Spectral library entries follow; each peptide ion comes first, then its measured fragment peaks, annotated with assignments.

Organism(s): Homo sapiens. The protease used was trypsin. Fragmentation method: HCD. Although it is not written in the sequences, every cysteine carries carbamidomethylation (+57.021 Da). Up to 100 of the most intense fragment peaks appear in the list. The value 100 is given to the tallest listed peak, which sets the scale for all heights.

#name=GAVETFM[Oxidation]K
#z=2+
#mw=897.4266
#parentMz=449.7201
mass;Abund %;label
110.071;2.8;
120.081;4.2;immonium F
129.066;23.2;b2
129.073;2.1;
129.102;15.8;y1-H2O
130.086;3.9;y1-NH3
136.076;3.0;
143.117;5.6;
147.112;13.5;y1
147.123;1.5;
149.045;2.5;
150.026;3.2;
151.041;4.1;
155.081;2.7;
167.055;4.2;
169.052;5.1;
171.112;2.5;
175.119;2.1;
183.112;21.4;
195.075;1.9;
197.129;2.9;
201.123;31.9;
214.085;3.6;
215.139;2.3;
221.128;2.2;
225.063;3.0;
227.040;3.2;
228.134;21.4;b3
229.118;30.3;
230.149;4.7;y2-CH4SO
272.170;6.2;
294.147;24.0;y2
320.180;3.3;
328.982;2.7;
330.719;2.5;
344.686;3.9;
345.013;5.7;
346.995;2.6;
360.155;6.1;
361.025;46.0;
363.024;100.0;
376.686;4.1;y6-H2O++
377.218;4.2;y3-CH4SO
385.691;9.4;y6++
433.086;10.0;
433.207;5.2;
441.213;23.9;y3
464.544;3.0;
478.265;36.8;y4-CH4SO
529.307;16.2;
542.263;83.5;y4
571.289;3.3;
589.295;27.7;
607.308;49.3;y5-CH4SO
635.280;5.3;
640.335;4.9;
653.293;39.2;y5-H2O
660.393;3.3;
670.329;2.9;
671.307;85.9;y5
688.366;10.0;
706.376;27.6;y6-CH4SO
770.373;33.5;y6
888.441;3.6;
Probability correct: 99%

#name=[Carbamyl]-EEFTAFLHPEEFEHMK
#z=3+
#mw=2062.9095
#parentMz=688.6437
mass;Abund %;label
101.072;8.9;
102.056;74.3;immonium E
104.053;8.3;immonium M
110.072;56.6;immonium H
120.081;77.3;immonium F
129.066;6.4;
129.103;18.8;y1-H2O
130.050;5.2;
130.087;5.2;y1-NH3
132.102;7.5;
136.076;19.2;
143.118;5.4;
145.061;44.3;a1
147.077;6.1;
147.113;14.0;y1
157.061;9.9;
159.092;8.9;
166.087;6.3;
173.056;100.0;b1
173.093;7.0;int TA
173.129;8.1;
175.072;7.4;
175.119;15.0;
185.165;6.6;
187.109;7.1;
195.077;4.6;
197.129;7.8;
199.072;4.9;
201.124;9.1;
213.088;5.7;
215.140;11.3;
217.082;6.4;
219.113;4.8;int AF
221.129;14.2;int FT-CO
227.103;4.6;int PE
229.119;6.1;
231.098;9.2;int EE-CO
231.113;10.9;int FT-H2O
241.083;11.4;int EE-H2O
242.151;8.3;
243.134;9.7;
244.093;5.0;
247.129;5.5;
249.124;16.5;int FT
249.160;4.7;
251.150;11.3;int LH
258.109;5.1;
259.093;11.8;int EE
269.107;4.7;int HM
277.119;8.4;int EF
278.154;14.1;y2
279.171;4.7;
286.104;21.6;
288.203;5.1;
302.099;26.5;b2
302.151;5.4;int FTA-H2O
304.115;13.7;
320.161;14.3;int FTA
360.157;7.6;
383.193;16.6;
398.220;10.3;int FLH
401.288;7.6;
411.188;16.0;
415.212;14.8;y3
441.261;4.6;
469.256;8.1;int AFLH
471.190;5.2;
523.734;7.2;y8++
542.308;7.6;
549.604;6.0;
570.305;9.5;
583.260;9.1;y9-H2O++
592.265;24.5;y9++
595.830;6.0;
648.807;5.1;y10++
653.344;7.6;
669.810;5.5;
717.372;6.1;
722.341;15.0;y11++
757.860;21.6;y12++
769.315;14.0;int PEEFEH
808.385;20.3;y13++
808.884;24.9;y13++ M+1
815.397;4.8;
823.906;64.3;
846.417;5.7;
872.915;4.6;y14-H2O++
880.450;9.4;
881.919;16.6;y14++
891.405;5.9;
900.355;8.1;
944.973;8.4;
946.439;10.4;y15++
949.406;6.4;y7
1028.453;5.4;y8-H2O
1046.463;94.3;y8
1165.514;5.8;y9-H2O
1183.522;20.3;y9
1296.610;6.3;y10
1348.619;4.6;
Probability correct: 99%

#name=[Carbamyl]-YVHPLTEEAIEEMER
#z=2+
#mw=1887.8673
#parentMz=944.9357
mass;Abund %;label
183.144;1.4;
207.071;5.7;
209.134;2.3;
219.195;2.8;
220.102;1.5;
235.113;4.6;
235.139;1.2;
237.128;4.3;
247.189;3.2;
253.123;1.3;
265.122;1.4;
306.138;2.4;
330.186;1.2;
382.188;1.8;
400.197;18.3;
407.200;1.4;
407.255;2.4;
415.209;8.6;a3
426.176;3.4;
435.201;2.4;y3
443.203;36.1;b3
478.245;3.3;
504.207;1.5;
520.345;2.7;
525.286;5.0;
540.252;1.5;b4
564.243;3.7;y4
625.311;3.7;
641.305;1.3;
644.363;1.3;
653.342;2.5;b5
672.353;3.6;
685.367;1.5;
693.281;2.6;y5
714.844;1.3;
715.343;1.6;
723.841;7.3;y12++
736.370;1.2;b6-H2O
754.391;1.3;b6
783.366;17.5;y13-H2O++
792.370;20.7;y13++
806.369;2.5;y6
820.433;1.3;
835.452;1.7;
841.901;3.7;y14++
852.440;1.4;
865.425;1.2;b7-H2O
877.408;5.1;y7
883.435;1.7;b7
891.471;2.1;
897.432;1.5;
904.480;1.2;
905.524;1.9;
905.923;1.4;
906.395;4.1;
914.432;1.9;
915.435;1.9;
923.436;21.7;
923.938;26.8;
924.968;1.9;
925.472;3.9;
925.954;2.4;
927.414;2.4;
931.476;1.7;
935.953;2.6;
936.434;11.8;precursor-NH3++
1006.446;4.9;y8
1012.485;2.2;
1038.543;2.3;
1065.487;2.4;
1067.497;2.1;
1083.507;1.6;b9
1121.546;1.8;
1135.490;4.8;y9
1139.554;1.2;
1149.560;1.2;
1166.601;3.7;
1175.522;1.6;
1179.577;1.5;
1196.589;1.3;b10
1218.592;10.0;
1236.540;9.5;y10
1265.666;2.8;
1266.647;1.2;
1325.636;2.4;b11
1333.114;1.5;
1333.620;2.8;
1349.623;8.4;y11
1365.660;3.5;
1412.735;2.2;
1428.669;2.7;y12-H2O
1446.676;100.0;y12
1480.680;1.7;
1583.737;4.9;y13
1643.759;3.8;
1669.830;1.4;
1747.854;1.5;
1749.807;1.2;
1756.842;4.3;
1770.887;3.1;
Probability correct: 99%

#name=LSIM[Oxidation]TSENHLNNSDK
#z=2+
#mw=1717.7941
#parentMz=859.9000
mass;Abund %;label
120.085;1.8;
129.102;16.1;y1-H2O
130.086;4.9;y1-NH3
137.234;2.3;
138.456;1.9;
147.112;14.1;y1
162.186;2.5;
173.128;6.8;a2
179.081;2.5;
180.101;8.3;
183.112;3.5;b2-H2O
192.451;2.6;
192.892;2.2;
201.123;23.9;b2
226.118;2.8;
249.088;5.9;int M[Oxidation]T
261.125;4.6;int IM[Oxidation]
262.139;12.6;y2
273.701;3.0;
284.159;3.9;
294.138;4.5;
296.196;36.0;b3-H2O
313.023;7.5;
314.206;12.6;b3
327.558;3.6;
348.157;7.9;int SIM[Oxidation]
349.170;22.2;y3
358.141;8.2;
369.249;3.1;
397.243;4.3;b4-CH4SO
443.234;4.4;b4-H2O
461.239;16.0;b4
463.214;22.4;y4
479.966;3.1;
526.267;4.8;
560.229;6.6;y5-NH3
577.255;52.5;y5
603.749;4.1;
629.785;6.4;y11++
638.442;4.1;
662.301;3.9;
662.792;5.2;
671.304;33.0;y12-CH4SO++
690.342;30.8;y6
694.790;6.3;y12-NH3++
703.301;38.7;y12++
719.334;7.2;
727.847;27.8;y13-CH4SO++
750.836;5.0;y13-H2O++
751.332;12.7;y13-NH3++
759.840;38.0;y13++
771.363;17.0;y14-CH4SO++
795.343;8.0;
803.357;28.6;y14++
808.351;4.2;
810.385;6.9;
818.899;16.1;
827.399;30.8;y7
827.902;100.0;precursor-CH4SO++
850.885;27.3;precursor-H2O++
851.393;45.7;precursor-NH3++
941.446;26.1;y8
1029.459;14.8;b9
1070.487;22.7;y9
1106.585;18.5;
1107.573;13.5;
1143.554;5.2;
1157.516;51.4;y10
1240.560;6.7;y11-H2O
1241.555;17.4;
1242.520;5.3;
1257.608;5.8;
1258.562;72.2;y11
1341.593;18.2;y12-CH4SO
1388.578;5.7;y12-NH3
1405.595;18.1;y12
1406.575;5.2;
1734.089;5.4;
Probability correct: 99%